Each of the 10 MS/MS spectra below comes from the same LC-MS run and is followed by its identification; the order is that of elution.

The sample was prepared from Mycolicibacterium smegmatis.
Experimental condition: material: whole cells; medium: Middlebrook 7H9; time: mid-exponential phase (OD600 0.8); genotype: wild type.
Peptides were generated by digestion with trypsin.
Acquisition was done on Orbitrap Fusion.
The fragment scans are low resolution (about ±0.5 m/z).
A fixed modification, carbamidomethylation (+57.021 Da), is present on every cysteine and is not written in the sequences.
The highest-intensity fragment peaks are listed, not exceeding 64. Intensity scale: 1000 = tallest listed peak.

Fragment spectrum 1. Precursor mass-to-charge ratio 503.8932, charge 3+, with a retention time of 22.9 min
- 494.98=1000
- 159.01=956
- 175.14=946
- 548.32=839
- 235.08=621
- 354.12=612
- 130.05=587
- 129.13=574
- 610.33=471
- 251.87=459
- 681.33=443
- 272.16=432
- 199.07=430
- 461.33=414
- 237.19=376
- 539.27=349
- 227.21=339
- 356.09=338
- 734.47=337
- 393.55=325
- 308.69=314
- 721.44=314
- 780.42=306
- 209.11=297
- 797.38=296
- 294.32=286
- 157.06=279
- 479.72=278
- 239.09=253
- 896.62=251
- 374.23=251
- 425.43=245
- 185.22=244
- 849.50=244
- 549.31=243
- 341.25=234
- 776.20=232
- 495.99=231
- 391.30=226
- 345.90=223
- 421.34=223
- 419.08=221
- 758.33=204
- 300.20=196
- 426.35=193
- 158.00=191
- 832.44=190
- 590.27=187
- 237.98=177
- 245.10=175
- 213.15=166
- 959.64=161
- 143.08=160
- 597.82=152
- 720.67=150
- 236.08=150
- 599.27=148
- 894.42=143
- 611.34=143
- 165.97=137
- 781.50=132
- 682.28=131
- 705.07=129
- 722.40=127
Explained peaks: y1 +R = 175.14, y4 +QAS = 461.33, y5 +S = 548.32, y6 +W = 734.47, b2 +HP = 235.08, b5 +HSM = 590.27, b7 +GE = 776.20, b10+++ +WSQ = 393.55, y1-H2O = 157.06, y2-NH3 = 245.10, b7-H2O = 758.33, W immonium = 159.01, y5 isotope = 549.31
ID: HPHSMGEWSQASR
Probability correct: 0.99

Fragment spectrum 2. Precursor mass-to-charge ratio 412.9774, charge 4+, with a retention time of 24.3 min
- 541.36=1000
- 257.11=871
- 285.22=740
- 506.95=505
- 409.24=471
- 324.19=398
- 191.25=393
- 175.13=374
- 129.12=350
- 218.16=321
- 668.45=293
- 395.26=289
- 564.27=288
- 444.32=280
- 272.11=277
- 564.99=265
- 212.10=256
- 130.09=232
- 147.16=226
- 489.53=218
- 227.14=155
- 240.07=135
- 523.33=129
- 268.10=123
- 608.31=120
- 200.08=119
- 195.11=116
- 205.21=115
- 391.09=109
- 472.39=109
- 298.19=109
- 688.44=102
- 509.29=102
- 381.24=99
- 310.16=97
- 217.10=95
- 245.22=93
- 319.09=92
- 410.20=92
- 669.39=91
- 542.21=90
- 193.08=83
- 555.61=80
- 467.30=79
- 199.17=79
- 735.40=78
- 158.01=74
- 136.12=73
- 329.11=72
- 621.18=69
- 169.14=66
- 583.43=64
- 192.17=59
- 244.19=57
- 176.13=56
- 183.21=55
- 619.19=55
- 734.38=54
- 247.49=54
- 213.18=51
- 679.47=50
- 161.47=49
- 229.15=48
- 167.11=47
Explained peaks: y1 +R = 175.13, y4 +SPL = 472.39, y6 +PV = 668.45, y9++ +STR = 506.95, y10++ +D = 564.27, y11++ +L = 621.18, b2 +RD = 272.11, b3 +H = 409.24, b3++ = 205.21, b5++ +LD = 319.09, a1 = 129.12, a2 = 244.19, a3 = 381.24, b3 isotope = 410.20, y6 isotope = 669.39
ID: RDHLDSTRPVSPLR
Probability correct: 0.99

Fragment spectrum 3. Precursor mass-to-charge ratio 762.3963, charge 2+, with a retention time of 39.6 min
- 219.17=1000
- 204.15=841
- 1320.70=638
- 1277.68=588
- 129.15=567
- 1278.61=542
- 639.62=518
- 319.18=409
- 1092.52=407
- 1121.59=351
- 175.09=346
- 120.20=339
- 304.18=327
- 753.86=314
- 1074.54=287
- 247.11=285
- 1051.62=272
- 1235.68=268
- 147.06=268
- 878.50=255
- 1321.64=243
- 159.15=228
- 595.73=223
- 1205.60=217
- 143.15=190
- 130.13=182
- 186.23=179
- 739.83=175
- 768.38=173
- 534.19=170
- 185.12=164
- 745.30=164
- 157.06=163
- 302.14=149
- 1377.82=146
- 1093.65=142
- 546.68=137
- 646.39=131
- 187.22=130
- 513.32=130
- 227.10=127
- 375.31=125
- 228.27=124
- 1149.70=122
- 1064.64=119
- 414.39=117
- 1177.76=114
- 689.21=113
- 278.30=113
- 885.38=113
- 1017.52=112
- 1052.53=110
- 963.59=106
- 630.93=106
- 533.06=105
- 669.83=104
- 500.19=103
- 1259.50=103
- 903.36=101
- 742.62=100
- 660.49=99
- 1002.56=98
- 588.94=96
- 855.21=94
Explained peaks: y1 +K = 147.06, y2 +G = 204.15, y3 +D = 319.18, y8 = 878.50, y10 +SR = 1121.59, y12 +GV = 1277.68, y12++ = 639.62, b2 +FV = 247.11, b3 +G = 304.18, b6 +VSR = 646.39, b9 +PGY = 963.59, b10 +E = 1092.52, b11 +L = 1205.60, b12 +D = 1320.70, b13 +G = 1377.82, y1-H2O = 129.15, y2-H2O = 186.23, y3-NH3 = 302.14, y9-NH3 = 1017.52, b10-H2O = 1074.54, a2 = 219.17, a4 = 375.31, prec-H2O++ = 753.86, b10 isotope = 1093.65, y12 isotope = 1278.61, b12 isotope = 1321.64
ID: FVGVSRPGYELDGK
Probability correct: 0.99

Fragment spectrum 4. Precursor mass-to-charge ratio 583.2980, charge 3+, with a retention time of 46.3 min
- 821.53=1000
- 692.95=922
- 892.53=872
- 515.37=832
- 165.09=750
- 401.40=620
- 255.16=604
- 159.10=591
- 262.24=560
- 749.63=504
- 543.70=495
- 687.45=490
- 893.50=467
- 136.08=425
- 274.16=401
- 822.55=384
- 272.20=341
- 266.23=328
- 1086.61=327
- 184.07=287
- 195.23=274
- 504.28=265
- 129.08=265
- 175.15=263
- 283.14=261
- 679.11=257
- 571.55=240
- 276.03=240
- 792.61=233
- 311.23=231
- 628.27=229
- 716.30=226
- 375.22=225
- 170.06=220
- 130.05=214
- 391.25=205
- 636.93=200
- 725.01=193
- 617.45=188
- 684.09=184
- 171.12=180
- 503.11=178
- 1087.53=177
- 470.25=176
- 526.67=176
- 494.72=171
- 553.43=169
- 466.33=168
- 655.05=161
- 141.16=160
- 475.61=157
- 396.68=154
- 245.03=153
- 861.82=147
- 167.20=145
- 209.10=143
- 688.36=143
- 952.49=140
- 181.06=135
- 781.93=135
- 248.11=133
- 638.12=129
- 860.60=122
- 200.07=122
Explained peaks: y1 +R = 175.15, y2 +S = 262.24, y3 +E = 391.25, y4 +I = 504.28, y5 +L = 617.45, y7 +GF = 821.53, y8 +A = 892.53, y9++ +H = 515.37, y10 +G = 1086.61, y10++ = 543.70, y12++ +SV = 636.93, y13++ +T = 687.45, b2 +M(+15.99)Q = 276.03, b3 +V = 375.22, a2 = 248.11, y7 isotope = 822.55, y8 isotope = 893.50, y10 isotope = 1087.53
ID: M(+15.99)QVTSVGHAGFLIESR
Probability correct: 0.99

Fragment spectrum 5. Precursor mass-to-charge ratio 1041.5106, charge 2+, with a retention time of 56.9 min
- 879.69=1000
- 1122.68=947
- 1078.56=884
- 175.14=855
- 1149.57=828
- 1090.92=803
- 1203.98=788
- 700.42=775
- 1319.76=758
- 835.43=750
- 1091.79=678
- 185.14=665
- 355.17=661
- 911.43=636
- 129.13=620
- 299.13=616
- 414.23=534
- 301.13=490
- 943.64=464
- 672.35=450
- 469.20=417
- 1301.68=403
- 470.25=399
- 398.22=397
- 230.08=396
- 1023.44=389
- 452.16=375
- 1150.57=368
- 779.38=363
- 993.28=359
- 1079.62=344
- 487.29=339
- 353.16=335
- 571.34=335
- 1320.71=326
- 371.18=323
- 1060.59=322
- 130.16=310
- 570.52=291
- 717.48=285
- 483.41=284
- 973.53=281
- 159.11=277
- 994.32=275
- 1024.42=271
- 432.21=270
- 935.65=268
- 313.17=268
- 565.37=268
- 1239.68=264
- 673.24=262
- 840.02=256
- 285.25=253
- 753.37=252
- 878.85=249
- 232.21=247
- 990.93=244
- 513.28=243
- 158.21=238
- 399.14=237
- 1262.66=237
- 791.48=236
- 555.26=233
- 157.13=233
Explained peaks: y3 +HAK = 355.17, y5 +TD = 571.34, y6 +T = 672.35, y7 +Y = 835.43, y10 +GSV = 1078.56, y11 +A = 1149.57, y12 +L = 1262.66, y13 +G = 1319.76, y15++ +VY = 791.48, b2 +IA = 185.14, b3 +N = 299.13, b4 +D = 414.23, y1-H2O = 129.13, a2 = 157.13, y10 isotope = 1079.62, y11 isotope = 1150.57, y13 isotope = 1320.71
ID: IANDSVYGLAGSVYTTDHAK
Probability correct: 0.99

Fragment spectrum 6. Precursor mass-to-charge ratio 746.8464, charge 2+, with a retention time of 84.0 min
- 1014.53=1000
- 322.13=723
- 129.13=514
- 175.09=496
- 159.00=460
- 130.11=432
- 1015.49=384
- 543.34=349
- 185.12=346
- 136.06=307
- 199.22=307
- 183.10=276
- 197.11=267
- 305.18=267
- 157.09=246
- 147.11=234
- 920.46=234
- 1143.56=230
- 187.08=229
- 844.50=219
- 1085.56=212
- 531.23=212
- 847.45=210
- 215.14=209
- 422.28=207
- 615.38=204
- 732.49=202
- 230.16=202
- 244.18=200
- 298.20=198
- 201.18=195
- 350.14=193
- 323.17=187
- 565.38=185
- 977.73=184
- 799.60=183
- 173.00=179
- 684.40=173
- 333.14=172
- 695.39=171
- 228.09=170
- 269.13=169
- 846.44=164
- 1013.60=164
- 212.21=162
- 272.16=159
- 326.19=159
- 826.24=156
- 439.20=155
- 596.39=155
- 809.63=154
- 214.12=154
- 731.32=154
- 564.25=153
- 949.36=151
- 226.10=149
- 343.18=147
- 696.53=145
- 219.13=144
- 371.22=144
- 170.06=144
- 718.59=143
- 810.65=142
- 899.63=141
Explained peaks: y1 +R = 175.09, y5 = 531.23, y7 +EW = 846.44, y9 +PA = 1014.53, y10 +E = 1143.56, b2 +WY = 350.14, y1-H2O = 157.09, y3-H2O = 343.18, a2 = 322.13, Y immonium = 136.06, y9 isotope = 1015.49
ID: WYEPAEWLGGER
Probability correct: 0.90

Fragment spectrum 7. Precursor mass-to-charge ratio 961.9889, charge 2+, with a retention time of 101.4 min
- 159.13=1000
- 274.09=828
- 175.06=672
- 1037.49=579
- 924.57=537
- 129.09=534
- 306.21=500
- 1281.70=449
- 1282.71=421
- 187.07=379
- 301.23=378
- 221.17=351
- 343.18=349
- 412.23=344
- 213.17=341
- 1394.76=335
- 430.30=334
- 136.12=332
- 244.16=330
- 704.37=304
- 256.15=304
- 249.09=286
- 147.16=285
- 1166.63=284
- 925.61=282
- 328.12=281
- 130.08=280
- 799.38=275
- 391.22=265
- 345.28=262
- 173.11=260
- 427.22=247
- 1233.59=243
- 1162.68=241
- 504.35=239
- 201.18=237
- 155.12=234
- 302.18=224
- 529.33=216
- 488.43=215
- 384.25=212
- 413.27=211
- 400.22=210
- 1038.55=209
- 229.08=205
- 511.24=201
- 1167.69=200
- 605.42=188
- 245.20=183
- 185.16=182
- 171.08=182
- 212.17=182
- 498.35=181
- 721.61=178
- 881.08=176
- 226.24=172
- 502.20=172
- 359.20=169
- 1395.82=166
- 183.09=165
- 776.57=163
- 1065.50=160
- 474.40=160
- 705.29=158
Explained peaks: y1 +R = 175.06, y3 +TD = 391.22, y4 +L = 504.35, y5 +T = 605.42, y6 +V = 704.37, y8 +GY = 924.57, y9 +L = 1037.49, y10 +E = 1166.63, y11 +D = 1281.70, y12 +I = 1394.76, b2 +TG = 159.13, b3 +D = 274.09, b5 +VG = 430.30, b6 +V = 529.33, b3-H2O = 256.15, b5-H2O = 412.23, b6-H2O = 511.24, a4 = 345.28, Y immonium = 136.12, y6 isotope = 705.29, y8 isotope = 925.61, y10 isotope = 1167.69, y11 isotope = 1282.71, y12 isotope = 1395.82
ID: TGDVGVIDELGYVTLTDR
Probability correct: 0.99

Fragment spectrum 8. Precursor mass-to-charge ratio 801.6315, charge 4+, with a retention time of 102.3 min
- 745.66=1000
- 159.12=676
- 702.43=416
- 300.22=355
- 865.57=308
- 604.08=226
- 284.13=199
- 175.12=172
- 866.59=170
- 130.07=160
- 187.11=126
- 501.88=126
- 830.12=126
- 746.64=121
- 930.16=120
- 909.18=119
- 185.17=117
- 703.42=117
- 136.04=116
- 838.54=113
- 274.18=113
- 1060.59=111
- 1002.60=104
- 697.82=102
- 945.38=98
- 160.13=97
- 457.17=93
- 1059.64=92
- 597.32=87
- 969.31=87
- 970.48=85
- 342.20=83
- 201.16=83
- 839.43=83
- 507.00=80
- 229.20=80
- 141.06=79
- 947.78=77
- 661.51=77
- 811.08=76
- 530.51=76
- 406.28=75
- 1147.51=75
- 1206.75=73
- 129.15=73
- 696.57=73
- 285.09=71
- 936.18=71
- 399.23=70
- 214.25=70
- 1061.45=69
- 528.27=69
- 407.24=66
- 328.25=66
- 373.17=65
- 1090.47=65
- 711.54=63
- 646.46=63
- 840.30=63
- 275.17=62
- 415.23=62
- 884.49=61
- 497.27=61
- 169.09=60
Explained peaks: y1 +R = 175.12, y6 = 702.43, y7 +Y = 865.57, y8 +H = 1002.60, y8++ = 501.88, y9 +G = 1059.64, y10++ +F = 604.08, y11++ +D = 661.51, y13++ +PA = 745.66, y14++ +W = 838.54, b2 +AD = 187.11, b3 +I = 300.22, b4 +V = 399.23, b5 +E = 528.27, b9++ = 507.00, b2-H2O = 169.09, Y immonium = 136.04, W immonium = 159.12, y6 isotope = 703.42, y7 isotope = 866.59
ID: ADIVEVM(+15.99)HTSQDWWPADFGHYGPLFIR
Probability correct: 0.99

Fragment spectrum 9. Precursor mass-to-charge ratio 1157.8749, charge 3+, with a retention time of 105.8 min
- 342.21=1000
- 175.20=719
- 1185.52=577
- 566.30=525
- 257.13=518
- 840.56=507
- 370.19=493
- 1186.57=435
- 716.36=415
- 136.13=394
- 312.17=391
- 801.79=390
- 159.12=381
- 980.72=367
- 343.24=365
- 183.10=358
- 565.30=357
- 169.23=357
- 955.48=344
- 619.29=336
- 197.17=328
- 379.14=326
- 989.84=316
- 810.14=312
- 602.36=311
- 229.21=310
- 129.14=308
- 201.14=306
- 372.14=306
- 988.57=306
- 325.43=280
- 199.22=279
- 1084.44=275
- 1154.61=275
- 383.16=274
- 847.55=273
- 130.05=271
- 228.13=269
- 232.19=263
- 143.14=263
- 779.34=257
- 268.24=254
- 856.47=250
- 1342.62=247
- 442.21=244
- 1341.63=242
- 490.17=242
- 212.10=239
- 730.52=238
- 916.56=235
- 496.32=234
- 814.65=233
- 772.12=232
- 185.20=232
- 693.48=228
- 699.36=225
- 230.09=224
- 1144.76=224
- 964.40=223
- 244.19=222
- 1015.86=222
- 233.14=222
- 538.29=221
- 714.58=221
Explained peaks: y1 +R = 175.20, y2 +G = 232.19, y3 +F = 379.14, y4 +W = 565.30, y5 +Q = 693.48, y6 +F = 840.56, y7 +D = 955.48, y8 +E = 1084.44, y9 +T = 1185.52, y11 +GV = 1341.63, b2 +AG = 129.14, b4 +AG = 257.13, b5 +I = 370.19, b11 = 988.57, Y immonium = 136.13, W immonium = 159.12, y9 isotope = 1186.57, y11 isotope = 1342.62
ID: AGAGIPLVHATPMPYDNYFDGVTEDFQWFGR
Probability correct: 0.90

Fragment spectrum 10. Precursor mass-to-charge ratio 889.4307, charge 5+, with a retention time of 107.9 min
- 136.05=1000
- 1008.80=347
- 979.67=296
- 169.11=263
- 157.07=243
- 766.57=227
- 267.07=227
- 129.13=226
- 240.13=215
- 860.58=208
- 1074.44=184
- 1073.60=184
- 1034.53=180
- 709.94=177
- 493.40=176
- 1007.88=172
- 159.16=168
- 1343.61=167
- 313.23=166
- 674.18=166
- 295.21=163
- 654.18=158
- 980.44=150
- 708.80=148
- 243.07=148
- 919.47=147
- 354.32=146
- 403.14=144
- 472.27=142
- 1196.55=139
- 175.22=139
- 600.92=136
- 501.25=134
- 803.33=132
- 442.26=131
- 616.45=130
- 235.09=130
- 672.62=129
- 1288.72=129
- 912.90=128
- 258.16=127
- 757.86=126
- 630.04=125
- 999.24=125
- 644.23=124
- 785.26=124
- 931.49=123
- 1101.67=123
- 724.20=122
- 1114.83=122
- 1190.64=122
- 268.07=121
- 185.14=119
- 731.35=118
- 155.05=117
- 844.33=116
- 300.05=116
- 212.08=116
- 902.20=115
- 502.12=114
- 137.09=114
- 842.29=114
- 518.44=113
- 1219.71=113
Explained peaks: y3 +QKK = 403.14, y8 = 919.47, y10 +YN = 1196.55, y11 +F = 1343.61, y17++ = 979.67, y19++ +MG = 1073.60, y21++ +YA = 1190.64, b2 +AL = 185.14, b3 +Q = 313.23, b11 = 1288.72, y1-H2O = 129.13, y2-NH3 = 258.16, y6-NH3 = 731.35, b3-H2O = 295.21, a2 or b3++ = 157.07, Y immonium = 136.05, W immonium = 159.16
ID: ALQWALIEHILGANPAAYMYAMGPGMSEIFYNNGTDEQKK
Probability correct: 0.90